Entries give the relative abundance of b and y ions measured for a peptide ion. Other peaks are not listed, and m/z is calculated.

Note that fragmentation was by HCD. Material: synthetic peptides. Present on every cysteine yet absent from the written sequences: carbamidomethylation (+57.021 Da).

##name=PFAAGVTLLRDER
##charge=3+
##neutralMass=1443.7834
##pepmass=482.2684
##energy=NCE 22
#	ProductMz	norm. int. (%)	Annotation
1	175.119	2	y1
2	245.128	22	b2
3	304.162	25	y2
4	316.166	9	b3
5	387.203	4	b4
6	444.224	1	b5
7	451.756	2	y7++
8	501.291	1	y8++
9	529.801	13	y9++
10	543.293	1	b6
11	565.320	22	y10++
12	571.322	24	b11++
13	600.838	100	y11++
14	635.843	1	b12++
15	644.340	1	b7
16	674.373	44	y12++

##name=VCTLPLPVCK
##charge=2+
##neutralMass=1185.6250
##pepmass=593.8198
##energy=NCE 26
#	ProductMz	norm. int. (%)	Annotation
1	147.113	2	y1
2	260.106	35	b2
3	307.143	6	y2
4	357.204	9	y6++
5	361.154	26	b3
6	474.238	7	b4
7	503.265	26	y4
8	544.286	10	y9++
9	571.291	1	b5
10	616.349	3	y5
11	684.375	2	b6
12	713.401	100	y6
13	826.486	16	y7
14	880.496	1	b8
15	927.533	54	y8
16	1040.527	1	b9
17	1087.564	2	y9

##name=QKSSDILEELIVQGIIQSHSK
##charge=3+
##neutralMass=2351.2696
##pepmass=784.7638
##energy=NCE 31
#	ProductMz	norm. int. (%)	Annotation
1	147.113	12	y1
2	234.145	8	y2
3	257.161	4	b2
4	371.204	11	y3
5	451.235	5	b8++
6	458.236	20	y4
7	499.275	16	y9++
8	515.756	34	b9++
9	548.809	20	y10++
10	572.298	31	b10++
11	586.294	21	y5
12	678.374	6	b12++
13	699.378	42	y6
14	772.420	10	b7
15	812.462	19	y7
16	869.484	100	y8
17	901.463	7	b8
18	997.543	58	y9
19	1030.505	23	b9
20	1048.565	23	y19++
21	1096.611	52	y10
22	1143.589	22	b10
23	1209.695	17	y11

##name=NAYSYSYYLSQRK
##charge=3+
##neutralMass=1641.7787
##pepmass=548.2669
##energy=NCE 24
#	ProductMz	norm. int. (%)	Annotation
1	147.113	1	y1
2	186.087	18	b2
3	349.151	7	b3
4	518.305	4	y4
5	522.777	10	y8++
6	604.309	14	y9++
7	631.389	5	y5
8	647.825	62	y10++
9	729.357	100	y11++
10	764.875	19	y12++
11	794.452	7	y6
12	1044.547	2	y8

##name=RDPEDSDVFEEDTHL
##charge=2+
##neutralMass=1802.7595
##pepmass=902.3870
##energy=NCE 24
#	ProductMz	norm. int. (%)	Annotation
1	269.161	54	y2
2	272.135	54	b2
3	370.208	49	y3
4	485.235	16	y4
5	613.258	51	b5
6	614.278	22	y5
7	743.321	15	y6
8	768.310	6	b13++
9	815.317	33	b7
10	836.840	100	b14++
11	890.389	13	y7
12	914.385	24	b8
13	989.457	22	y8
14	1061.453	11	b9
15	1190.496	15	b10
16	1191.516	47	y10
17	1319.539	16	b11
18	1434.566	53	b12
19	1435.586	26	y12
20	1532.639	39	y13
21	1535.613	56	b13

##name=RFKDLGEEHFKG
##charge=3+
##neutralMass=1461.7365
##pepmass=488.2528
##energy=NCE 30
#	ProductMz	norm. int. (%)	Annotation
1	176.105	1	y3++
2	204.134	12	y2
3	244.634	4	y4++
4	274.153	7	b4++
5	304.177	2	b2
6	330.695	8	b5++
7	351.203	6	y3
8	402.188	2	y7++
9	423.727	3	b7++
10	432.272	5	b3
11	458.730	6	y8++
12	488.248	100	b8++
13	488.262	100	y4
14	547.299	14	b4
15	556.778	31	b9++
16	617.304	4	y5
17	630.312	19	b10++
18	660.383	3	b5
19	746.347	2	y6
20	803.368	9	y7
21	846.447	2	b7
22	975.489	4	b8

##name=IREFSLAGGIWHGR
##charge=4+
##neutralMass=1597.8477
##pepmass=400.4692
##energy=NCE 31
#	ProductMz	norm. int. (%)	Annotation
1	175.119	13	y1
2	185.103	4	y3++
3	232.140	26	y2
4	270.192	5	b2
5	278.143	24	y4++
6	285.152	1	y8+++
7	317.171	4	b5++
8	334.685	8	y5++
9	363.196	13	y6++
10	369.199	54	y3
11	391.706	51	y7++
12	399.235	11	b3
13	427.225	34	y8++
14	483.767	3	y9++
15	546.303	16	b4
16	555.279	100	y4
17	633.336	60	b5
18	668.363	5	y5
19	725.384	8	y6
20	746.420	16	b6
21	782.406	15	y7
22	853.443	6	y8

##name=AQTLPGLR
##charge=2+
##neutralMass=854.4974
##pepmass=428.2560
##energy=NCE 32
#	ProductMz	norm. int. (%)	Annotation
1	175.119	12	y1
2	200.103	35	b2
3	221.642	13	y4++
4	278.184	1	y5++
5	288.203	1	y2
6	301.151	13	b3
7	345.224	5	y3
8	392.737	1	y7++
9	414.235	1	b4
10	442.277	100	y4
11	555.361	18	y5
12	656.409	77	y6
13	784.468	1	y7

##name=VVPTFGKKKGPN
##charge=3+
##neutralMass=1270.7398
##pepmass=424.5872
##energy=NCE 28
#	ProductMz	norm. int. (%)	Annotation
1	133.061	1	y1
2	199.144	11	b2
3	230.114	1	y2
4	272.166	1	y5++
5	287.135	1	y3
6	336.214	1	y6++
7	364.724	1	y7++
8	415.230	1	y4
9	438.259	6	y8++
10	488.782	9	y9++
11	537.309	100	y10++
12	543.325	2	y5
13	586.843	3	y11++
14	671.420	1	y6
15	728.441	2	y7
16	875.510	3	y8
17	976.557	1	y9

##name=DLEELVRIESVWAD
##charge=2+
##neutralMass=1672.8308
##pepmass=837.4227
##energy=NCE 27
#	ProductMz	norm. int. (%)	Annotation
1	134.045	4	y1
2	205.082	15	y2
3	229.118	7	b2
4	358.161	5	b3
5	391.161	41	y3
6	487.203	7	b4
7	490.230	2	y4
8	549.295	4	b9++
9	577.262	4	y5
10	592.812	7	b10++
11	600.288	4	b5
12	642.346	3	b11++
13	699.356	3	b6
14	735.385	16	b12++
15	770.904	12	b13++
16	855.457	7	b7
17	968.541	7	b8
18	975.489	10	y8
19	1074.558	6	y9
20	1097.584	23	b9
21	1184.616	18	b10
22	1187.642	3	y10
23	1283.684	100	b11
24	1469.763	15	b12

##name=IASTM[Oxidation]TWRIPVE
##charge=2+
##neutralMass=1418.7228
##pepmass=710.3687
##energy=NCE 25
#	ProductMz	norm. int. (%)	Annotation
1	148.060	8	y1
2	185.128	21	b2
3	247.129	4	y2
4	272.160	6	b3
5	344.182	100	y3
6	373.208	2	b4
7	450.751	1	y7++
8	457.266	19	y4
9	482.239	14	b8++
10	520.244	4	b5
11	524.268	3	y8++
12	538.781	17	b9++
13	574.792	6	y9++
14	587.308	14	b10++
15	613.367	20	y5
16	618.308	12	y10++
17	621.291	2	b6
18	636.842	19	b11++
19	653.827	4	y11++
20	799.446	15	y6
21	807.371	2	b7
22	900.494	21	y7
23	963.472	20	b8
24	1047.529	12	y8
25	1076.556	64	b9
26	1148.577	6	y9
27	1235.609	15	y10
28	1272.677	2	b11
29	1306.646	4	y11

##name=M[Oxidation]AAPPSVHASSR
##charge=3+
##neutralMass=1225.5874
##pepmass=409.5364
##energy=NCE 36
#	ProductMz	norm. int. (%)	Annotation
1	175.119	19	y1
2	219.080	35	b2
3	262.151	4	y2
4	279.143	46	y5++
5	290.117	12	b3
6	328.677	9	y6++
7	349.183	26	y3
8	372.193	15	y7++
9	420.220	80	y4
10	420.720	59	y8++
11	469.246	37	y9++
12	557.279	67	y5
13	656.347	22	y6
14	743.379	46	y7
15	840.432	100	y8
16	937.485	4	y9